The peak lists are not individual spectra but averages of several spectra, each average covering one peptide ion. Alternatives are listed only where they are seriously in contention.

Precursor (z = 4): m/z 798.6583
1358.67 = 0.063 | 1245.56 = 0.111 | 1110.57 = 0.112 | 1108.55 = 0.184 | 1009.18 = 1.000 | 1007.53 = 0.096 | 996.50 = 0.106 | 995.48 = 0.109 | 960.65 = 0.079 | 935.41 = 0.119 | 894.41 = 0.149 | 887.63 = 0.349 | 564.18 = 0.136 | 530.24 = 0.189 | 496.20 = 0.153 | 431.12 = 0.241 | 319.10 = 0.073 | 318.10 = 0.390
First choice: M[+15.9949]AVLVQEM[+15.9949]LQPDLSFVLHTISPVDHDPK
Posterior probability: 0.90
Mods: oxidation on M1 and oxidation on M8 | Elemental formula: C142H227N35O44S2 | Calculated mass: 3190.6043 Da | Backbone bonds with an ion: 11 of 27 | Residues whose order the peaks leave open: M1-V3, Q6-Q10, D12-V16, S21-D24, H25-K28
Labelled peaks: 318.10 (b3); 431.12 (b4); 496.20 (y4); 530.24 (b5); 894.41 (y8); 960.65 (y17^2); 1007.53 (y9); 1009.18 (y18^2); 1108.55 (y10); 1245.56 (y11); 1358.67 (y12)

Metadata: The analysed material came from Zea mays. Fragmented using HCD. Expect fragment mass errors of up to 0.5 m/z.